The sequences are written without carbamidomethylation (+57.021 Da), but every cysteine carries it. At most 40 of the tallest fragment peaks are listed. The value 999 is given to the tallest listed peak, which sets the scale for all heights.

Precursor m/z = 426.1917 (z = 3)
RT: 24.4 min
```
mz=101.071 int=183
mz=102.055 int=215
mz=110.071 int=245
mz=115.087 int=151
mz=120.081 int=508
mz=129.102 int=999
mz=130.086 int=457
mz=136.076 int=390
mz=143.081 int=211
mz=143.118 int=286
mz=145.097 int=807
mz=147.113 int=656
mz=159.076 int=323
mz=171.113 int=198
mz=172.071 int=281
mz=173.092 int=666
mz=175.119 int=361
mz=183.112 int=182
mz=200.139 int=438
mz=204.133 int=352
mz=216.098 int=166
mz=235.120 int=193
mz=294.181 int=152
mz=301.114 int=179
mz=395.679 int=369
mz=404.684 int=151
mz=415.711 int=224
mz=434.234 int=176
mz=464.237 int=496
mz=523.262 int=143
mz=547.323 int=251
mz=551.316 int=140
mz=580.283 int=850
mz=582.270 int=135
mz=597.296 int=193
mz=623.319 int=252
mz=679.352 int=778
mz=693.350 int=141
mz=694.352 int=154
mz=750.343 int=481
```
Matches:
  M(+15.99)SDPHNEFVGK	confident
PTMs: oxidation on M1
Theoretical neutral mass: 1275.5554 Da
Cleavages seen: 5 of 10
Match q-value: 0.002
Neutral mass: 1275.553 Da
Residues whose order the peaks leave open: M1-D3, N6-V9
Peak assignments: 102.055 -> imm(E); 110.071 -> imm(H); 120.081 -> imm(F); 129.102 -> y1-H2O; 130.086 -> y1-NH3; 147.113 -> y1; 204.133 -> y2; 415.711 -> y7++; 464.237 -> y8++; 693.350 -> y6

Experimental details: The sample is from Marchantia polymorpha. Experimental condition: run type: fraction series; material: thallus with rhizoids; pooled conditions: Tak-1, Tak-2, Mpfer-1, Mpmri-1; extract: strong cation exchange fractionation; fraction: SCX fraction 7. Peptides were generated by digestion with trypsin. Data were collected with HCD fragmentation on Q Exactive Plus.